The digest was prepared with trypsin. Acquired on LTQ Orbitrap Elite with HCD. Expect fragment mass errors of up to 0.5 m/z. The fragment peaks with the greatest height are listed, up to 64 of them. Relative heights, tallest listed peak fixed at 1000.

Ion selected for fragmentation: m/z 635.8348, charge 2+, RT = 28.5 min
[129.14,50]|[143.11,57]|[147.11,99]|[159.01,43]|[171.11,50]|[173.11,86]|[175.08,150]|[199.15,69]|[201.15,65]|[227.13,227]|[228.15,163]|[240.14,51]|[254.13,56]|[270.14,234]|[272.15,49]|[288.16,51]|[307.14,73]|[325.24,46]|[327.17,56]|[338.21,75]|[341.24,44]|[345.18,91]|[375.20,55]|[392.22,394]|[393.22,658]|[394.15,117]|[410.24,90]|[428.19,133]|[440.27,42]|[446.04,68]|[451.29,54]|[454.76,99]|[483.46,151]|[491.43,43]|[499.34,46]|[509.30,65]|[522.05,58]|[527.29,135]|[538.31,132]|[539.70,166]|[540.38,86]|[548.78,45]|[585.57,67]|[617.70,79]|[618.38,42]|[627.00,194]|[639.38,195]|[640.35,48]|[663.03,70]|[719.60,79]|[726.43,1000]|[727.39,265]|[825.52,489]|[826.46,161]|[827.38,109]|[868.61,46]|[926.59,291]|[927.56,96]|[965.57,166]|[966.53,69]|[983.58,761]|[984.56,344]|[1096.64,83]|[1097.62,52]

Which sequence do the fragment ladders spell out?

Neutral mass 1269.655 Da (precursor m/z 635.8348, 2+).

y series, read from the C-terminus, beginning at water plus a proton (19.018):
y2 338.21: +319.19 = a gap consistent with R + Y
y3 451.29: +113.08 = L/I
y4 538.31: +87.02 = S
y5 639.38: +101.07 = T
y6 726.43: +87.05 = S
y7 825.52: +99.09 = V
y8 926.59: +101.07 = T
y9 983.58: +56.99 = G
y10 1096.64: +113.06 = L/I
From the last y ion up to MH+: 174.02 = a gap consistent with A + C, or S + S

Here is the b series, read from the N-terminus and starting from a proton (1.007):
b? 288.16: +287.15 = a gap consistent with M + R, or T + W
b? 345.18: +57.02 = G

The steps fix [gap 174.02]LGTVSTSL[gap 319.19], where a mass stands for residues that they leave open. L stands for leucine or isoleucine, which have the same mass.

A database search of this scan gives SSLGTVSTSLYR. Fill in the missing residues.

174.02 Da is SS, whose residues add up to 174.064.
319.19 Da is YR, whose residues add up to 319.164.
Whole peptide: calculated 1269.656 Da, measured 1269.655.

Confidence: 99%
Assignments: y2 (338.21); y3 (451.29); y4 (538.31); y5 (639.38); y6 (726.43); y7 (825.52); y8 (926.59); y9 (983.58); y10 (1096.64); b3 (288.16); b4 (345.18); y8-18(2+) (454.76); y9-18 (965.57); y9-18(2+) (483.46); b3-18 (270.14); b4-18 (327.17); b5-18 (428.19); b6-18 (527.29); a2 (147.11); b2 or y1 (175.08); prec-18(2+) (627.00); y5+i (640.35); y6+i (727.39); y7+i (826.46); y8+i (927.56); y9+i (984.56); y10+i (1097.62)